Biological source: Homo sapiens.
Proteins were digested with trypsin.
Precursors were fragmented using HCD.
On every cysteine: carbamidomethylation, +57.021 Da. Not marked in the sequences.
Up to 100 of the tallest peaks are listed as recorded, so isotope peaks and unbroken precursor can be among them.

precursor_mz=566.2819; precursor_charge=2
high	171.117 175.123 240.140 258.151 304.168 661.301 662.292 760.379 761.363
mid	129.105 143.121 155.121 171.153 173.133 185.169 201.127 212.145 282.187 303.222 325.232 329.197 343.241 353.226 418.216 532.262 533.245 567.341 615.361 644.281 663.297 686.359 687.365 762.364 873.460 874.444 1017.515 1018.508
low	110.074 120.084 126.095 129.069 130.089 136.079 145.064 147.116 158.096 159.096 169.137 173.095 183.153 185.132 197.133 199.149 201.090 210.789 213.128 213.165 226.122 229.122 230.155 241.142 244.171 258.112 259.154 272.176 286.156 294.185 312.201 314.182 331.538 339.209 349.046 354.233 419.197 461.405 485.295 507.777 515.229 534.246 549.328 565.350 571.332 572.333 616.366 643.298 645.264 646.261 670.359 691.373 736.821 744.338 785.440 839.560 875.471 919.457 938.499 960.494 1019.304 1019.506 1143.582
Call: LGSLVENN[+0.9840]ER [0.40]; or LGSLVENNER via the M+1 peak [0.20]
Annotated peaks under the best match: {"286.16": "y2-18", "515.23": "y4-18", "874.44": "y7"}